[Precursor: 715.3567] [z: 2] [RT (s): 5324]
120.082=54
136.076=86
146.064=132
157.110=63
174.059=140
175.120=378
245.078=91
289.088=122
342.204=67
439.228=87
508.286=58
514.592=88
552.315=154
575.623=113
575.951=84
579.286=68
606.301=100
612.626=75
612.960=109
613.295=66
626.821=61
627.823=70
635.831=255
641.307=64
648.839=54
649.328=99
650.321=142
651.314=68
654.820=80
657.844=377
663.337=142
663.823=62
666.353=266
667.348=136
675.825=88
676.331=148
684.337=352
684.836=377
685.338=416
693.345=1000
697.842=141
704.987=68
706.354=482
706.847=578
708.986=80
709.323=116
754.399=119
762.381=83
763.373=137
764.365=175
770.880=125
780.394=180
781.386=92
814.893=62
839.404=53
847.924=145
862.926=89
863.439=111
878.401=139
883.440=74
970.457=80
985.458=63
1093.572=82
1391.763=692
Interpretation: no peptide assigned

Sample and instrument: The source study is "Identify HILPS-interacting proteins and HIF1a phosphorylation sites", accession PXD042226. The sample was taken from Homo sapiens. The study investigates how the hypoxia-induced long non-coding RNA HILPS promotes cell survival under hypoxia. Proteins bound to biotinylated sense HILPS RNA were compared with an antisense RNA control by pull-down and mass spectrometry. In a separate experiment, in vitro kinase reactions of recombinant GST-HIF1a with active PLK1 (T210D) or kinase-dead PLK1 (K82R) were analysed to map HIF1a phosphorylation sites. Sample conditions: material: RNA pull-down eluate; treatment: bait: biotinylated antisense HILPS RNA (control). Cleavage enzyme: trypsin. The instrument was Q Exactive, and the fragmentation method was HCD.